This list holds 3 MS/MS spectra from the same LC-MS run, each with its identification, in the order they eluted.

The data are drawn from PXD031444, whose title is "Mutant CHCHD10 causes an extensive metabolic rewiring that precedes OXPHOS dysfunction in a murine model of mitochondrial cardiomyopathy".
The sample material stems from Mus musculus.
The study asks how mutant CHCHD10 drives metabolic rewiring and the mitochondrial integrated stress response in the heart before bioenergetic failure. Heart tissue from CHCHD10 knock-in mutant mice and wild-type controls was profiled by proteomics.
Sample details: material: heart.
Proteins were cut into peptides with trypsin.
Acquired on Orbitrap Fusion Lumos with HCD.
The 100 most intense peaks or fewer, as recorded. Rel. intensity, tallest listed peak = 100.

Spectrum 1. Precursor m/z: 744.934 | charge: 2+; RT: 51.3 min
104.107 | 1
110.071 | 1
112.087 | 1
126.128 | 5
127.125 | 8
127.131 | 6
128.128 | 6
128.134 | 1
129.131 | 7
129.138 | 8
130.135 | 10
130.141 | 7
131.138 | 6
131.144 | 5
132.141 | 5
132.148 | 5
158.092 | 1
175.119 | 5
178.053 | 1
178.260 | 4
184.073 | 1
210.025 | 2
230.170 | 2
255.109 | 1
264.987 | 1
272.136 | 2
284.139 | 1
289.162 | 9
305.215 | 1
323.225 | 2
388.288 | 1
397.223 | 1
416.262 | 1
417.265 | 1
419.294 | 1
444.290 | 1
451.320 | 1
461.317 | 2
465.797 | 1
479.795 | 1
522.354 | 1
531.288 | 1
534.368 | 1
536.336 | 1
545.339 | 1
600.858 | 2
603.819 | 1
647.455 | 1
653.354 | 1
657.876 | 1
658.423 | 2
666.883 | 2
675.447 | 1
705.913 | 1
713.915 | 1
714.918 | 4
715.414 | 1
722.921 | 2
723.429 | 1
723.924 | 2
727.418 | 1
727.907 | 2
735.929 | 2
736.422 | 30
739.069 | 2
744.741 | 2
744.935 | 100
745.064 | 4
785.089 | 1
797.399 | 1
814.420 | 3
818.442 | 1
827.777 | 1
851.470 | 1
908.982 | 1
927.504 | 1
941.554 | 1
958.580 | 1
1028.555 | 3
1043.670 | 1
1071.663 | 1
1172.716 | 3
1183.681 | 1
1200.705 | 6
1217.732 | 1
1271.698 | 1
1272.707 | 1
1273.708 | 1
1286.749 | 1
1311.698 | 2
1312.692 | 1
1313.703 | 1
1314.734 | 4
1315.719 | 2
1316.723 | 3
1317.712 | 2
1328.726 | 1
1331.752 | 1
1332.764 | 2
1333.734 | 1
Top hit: [TMTpro]-RTIPWLENR (confidence 99%)
Monoisotopic mass: 1487.8533 Da
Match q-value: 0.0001
Fragment matches: Imm-R-NH3 (112.087); reporter ion (126.128); reporter ion (127.125); reporter ion (127.131); reporter ion (128.128); reporter ion (128.134); reporter ion (129.131); reporter ion (129.138); reporter ion (130.135); reporter ion (130.141); reporter ion (131.138); reporter ion (131.144); reporter ion (132.141); reporter ion (132.148); y1-NH3 (158.092); y1 (175.119); y2-NH3 (272.136); int. PW (284.139); y2 (289.162); cleaved tag (305.215); int. IPW (397.223); b1 (461.317); b5++ (479.795); y4 (531.288); a2 (534.368); b6++ (536.336); b2-NH3 (545.339); b7++ (600.858); a3 (647.455); b8++ (657.876); b3-NH3 (658.423); b3 (675.447); parent-H2O++ (735.929); parent-NH3++ (736.422); parent++ (744.935); y6-NH3 (797.399); y6 (814.420); y7 (927.504); b5-NH3 (941.554); b5 (958.580); y8 (1028.555); a6 (1043.670); b6 (1071.663); a7 (1172.716); b7-NH3 (1183.681); b7 (1200.705)

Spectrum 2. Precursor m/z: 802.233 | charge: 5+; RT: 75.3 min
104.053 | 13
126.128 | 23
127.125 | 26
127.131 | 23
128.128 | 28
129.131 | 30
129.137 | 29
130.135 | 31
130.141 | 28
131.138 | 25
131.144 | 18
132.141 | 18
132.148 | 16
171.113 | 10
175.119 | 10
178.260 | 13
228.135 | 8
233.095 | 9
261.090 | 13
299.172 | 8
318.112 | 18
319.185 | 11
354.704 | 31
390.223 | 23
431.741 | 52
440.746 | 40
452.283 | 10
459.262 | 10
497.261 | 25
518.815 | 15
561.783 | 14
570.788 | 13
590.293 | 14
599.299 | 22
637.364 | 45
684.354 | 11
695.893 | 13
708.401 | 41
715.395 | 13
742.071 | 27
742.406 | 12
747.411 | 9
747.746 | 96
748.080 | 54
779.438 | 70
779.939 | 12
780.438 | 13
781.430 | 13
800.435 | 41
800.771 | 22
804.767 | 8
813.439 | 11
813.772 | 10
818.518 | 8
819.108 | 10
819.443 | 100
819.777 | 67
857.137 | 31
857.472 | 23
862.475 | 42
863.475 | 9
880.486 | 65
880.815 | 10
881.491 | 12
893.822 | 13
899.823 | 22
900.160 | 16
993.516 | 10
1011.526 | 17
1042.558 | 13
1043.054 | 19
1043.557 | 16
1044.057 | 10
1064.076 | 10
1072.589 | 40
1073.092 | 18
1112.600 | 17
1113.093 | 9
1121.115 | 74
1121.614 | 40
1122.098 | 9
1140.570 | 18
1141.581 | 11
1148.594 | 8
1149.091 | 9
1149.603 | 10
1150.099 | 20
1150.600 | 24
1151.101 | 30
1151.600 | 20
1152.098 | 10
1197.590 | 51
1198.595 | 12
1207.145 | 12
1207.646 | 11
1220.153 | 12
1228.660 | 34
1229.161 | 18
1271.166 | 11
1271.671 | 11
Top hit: [TMTpro]-FGQAATMEGIGAIGGTPPAFNRPAPGAEFAPNK[TMTpro]R (confidence 99%)
Monoisotopic mass: 4006.1133 Da
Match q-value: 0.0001
Fragment matches: Imm-M (104.053); reporter ion (126.128); reporter ion (127.125); reporter ion (127.131); reporter ion (128.128); reporter ion (129.131); reporter ion (129.137); reporter ion (130.135); reporter ion (130.141); reporter ion (131.138); reporter ion (131.144); reporter ion (132.141); reporter ion (132.148); int. GI (171.113); y1 (175.119); int. GIG (228.135); int. TM (233.095); int. ME (261.090); int. GIGA (299.172); int. MEG (318.112); b1 (452.283); y6++ (518.815); b3 (637.364); y10++ (695.893); b4 (708.401); y17+++ (715.395); y18+++ (747.746); y18+++ isotope (748.080); b5 (779.438); b5 isotope (780.438); y19+++ (781.430); y20+++ (800.435); y20+++ isotope (800.771); y4 (818.518); y21+++ (819.443); y21+++ isotope (819.777); y22+++ (857.137); y22+++ isotope (857.472); b6-H2O (862.475); b6-H2O isotope (863.475); b6 (880.486); b6 isotope (881.491); y24+++ (899.823); y24+++ isotope (900.160); b7-H2O (993.516); b7 (1011.526); y17-NH3++ (1064.076); y17++ (1072.589); y17++ isotope (1073.092); y18-NH3++ (1112.600); y18-NH3++ isotope (1113.093); y18++ (1121.115); y18++ isotope (1121.614); b8 (1140.570); b8 isotope (1141.581); b9 (1197.590); b9 isotope (1198.595); y21-NH3++ (1220.153); y21++ (1228.660); y21++ isotope (1229.161)

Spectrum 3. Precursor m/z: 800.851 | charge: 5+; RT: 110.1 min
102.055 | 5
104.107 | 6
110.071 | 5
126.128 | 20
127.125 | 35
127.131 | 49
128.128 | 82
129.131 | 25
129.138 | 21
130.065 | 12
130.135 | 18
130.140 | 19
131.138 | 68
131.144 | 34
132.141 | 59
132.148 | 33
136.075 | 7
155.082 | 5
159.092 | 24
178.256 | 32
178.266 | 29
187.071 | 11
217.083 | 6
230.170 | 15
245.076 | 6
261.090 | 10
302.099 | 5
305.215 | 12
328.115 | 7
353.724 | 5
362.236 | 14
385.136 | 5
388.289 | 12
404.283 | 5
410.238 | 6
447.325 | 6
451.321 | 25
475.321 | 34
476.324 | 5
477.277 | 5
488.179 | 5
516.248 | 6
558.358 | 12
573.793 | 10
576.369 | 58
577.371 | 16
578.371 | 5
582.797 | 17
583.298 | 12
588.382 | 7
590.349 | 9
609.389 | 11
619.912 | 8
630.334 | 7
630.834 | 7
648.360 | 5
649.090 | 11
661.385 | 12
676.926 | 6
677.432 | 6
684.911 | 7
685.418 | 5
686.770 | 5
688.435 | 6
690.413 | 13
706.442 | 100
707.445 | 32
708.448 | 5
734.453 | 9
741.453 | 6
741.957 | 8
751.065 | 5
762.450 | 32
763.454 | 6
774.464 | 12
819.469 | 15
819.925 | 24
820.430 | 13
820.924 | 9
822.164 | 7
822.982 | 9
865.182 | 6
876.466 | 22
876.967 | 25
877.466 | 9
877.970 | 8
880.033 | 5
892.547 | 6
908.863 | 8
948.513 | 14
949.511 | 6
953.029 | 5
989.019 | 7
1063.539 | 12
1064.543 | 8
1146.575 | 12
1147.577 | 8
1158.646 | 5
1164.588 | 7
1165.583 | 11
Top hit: [TMTpro]-GITWGEDTLMEYLENPK[TMTpro]K[TMTpro]YIPGTK[TMTpro] (confidence 99%)
Monoisotopic mass: 3999.2174 Da
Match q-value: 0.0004
Fragment matches: Imm-E (102.055); reporter ion (126.128); reporter ion (127.125); reporter ion (127.131); reporter ion (128.128); reporter ion (129.131); reporter ion (129.138); reporter ion (130.135); reporter ion (130.140); reporter ion (131.138); reporter ion (131.144); reporter ion (132.141); reporter ion (132.148); Imm-Y (136.075); int. PG (155.082); Imm-W (159.092); int. GE (187.071); int. DT (217.083); int. ED (245.076); int. ME (261.090); int. GED (302.099); cleaved tag (305.215); y4++ (353.724); b1 (362.236); a2 (447.325); y1 (451.321); b2 (475.321); b2 isotope (476.324); int. WGED (488.179); b3-H2O (558.358); b3 (576.369); b3 isotope (577.371); b3 2nd isotope (578.371); y3 (609.389); y10+++ (686.770); y4-H2O (688.435); y4 (706.442); y4 isotope (707.445); y4 2nd isotope (708.448); a4 (734.453); b4 (762.450); b4 isotope (763.454); b5 (819.469); b6 (948.513); b6 isotope (949.511); b7 (1063.539); b7 isotope (1064.543); b8-H2O (1146.575); b8-H2O isotope (1147.577); b8 (1164.588)